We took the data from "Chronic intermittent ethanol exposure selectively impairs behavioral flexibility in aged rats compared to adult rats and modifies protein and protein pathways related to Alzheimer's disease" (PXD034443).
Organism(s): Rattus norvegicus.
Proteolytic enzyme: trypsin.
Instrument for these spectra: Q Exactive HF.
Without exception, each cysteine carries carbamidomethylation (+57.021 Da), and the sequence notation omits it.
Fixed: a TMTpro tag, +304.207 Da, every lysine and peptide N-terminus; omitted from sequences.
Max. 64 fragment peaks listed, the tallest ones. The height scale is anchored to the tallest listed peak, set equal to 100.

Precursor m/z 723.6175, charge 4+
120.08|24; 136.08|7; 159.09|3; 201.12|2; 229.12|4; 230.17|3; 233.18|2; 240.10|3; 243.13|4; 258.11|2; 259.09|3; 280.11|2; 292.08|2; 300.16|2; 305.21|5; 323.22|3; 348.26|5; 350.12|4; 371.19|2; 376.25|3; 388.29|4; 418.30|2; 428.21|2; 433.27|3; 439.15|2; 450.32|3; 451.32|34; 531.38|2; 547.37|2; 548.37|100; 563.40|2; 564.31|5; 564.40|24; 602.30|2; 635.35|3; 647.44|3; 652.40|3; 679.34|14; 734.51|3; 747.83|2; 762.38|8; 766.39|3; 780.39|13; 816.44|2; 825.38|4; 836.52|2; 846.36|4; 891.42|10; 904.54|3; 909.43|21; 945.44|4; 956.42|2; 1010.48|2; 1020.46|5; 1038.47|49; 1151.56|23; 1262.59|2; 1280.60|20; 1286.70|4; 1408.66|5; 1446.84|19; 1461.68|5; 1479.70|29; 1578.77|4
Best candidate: AGMDTEELEQAVEVMCFVPK
Confidence in the match: near certain
Modified residues: only the fixed ones | Matched intensity: 77% | Cleavages seen: 15 of 19 | Protein: Rho guanine nucleotide exchange factor 25 (Arhgef25, Q6P720) | Location: 351-370 | Protein's organism: Rattus norvegicus | Neutral mass: 2890.441 Da | Order not shown by the fragments: E13-F17
What each peak is: y2 = 548.37, b7 = 1038.47, y1 = 451.32, b11 = 1479.70, imm(F) = 120.08, b8 = 1151.56, b6 = 909.43, b9 = 1280.60, b4 = 679.34, b5 = 780.39, b6-H2O = 891.42, b5-H2O = 762.38, b10 = 1408.66, a1 = 348.26, intact tag = 305.21, b3 = 564.31, b11-H2O = 1461.68, b7-H2O = 1020.46, int(EL) = 243.13, int(VE) = 229.12, b12 = 1578.77, y3 = 647.44, int(EE) = 259.09, b2 = 433.27, int(EQ-H2O) = 240.10, b1 = 376.25, int(MCF) = 439.15, b9-H2O = 1262.59, int(EQ) = 258.11, int(EQAV) = 428.21, int(VE-CO) = 201.12, int(MC) = 292.08, a7 = 1010.48, int(AVE) = 300.16, int(LEQ) = 371.19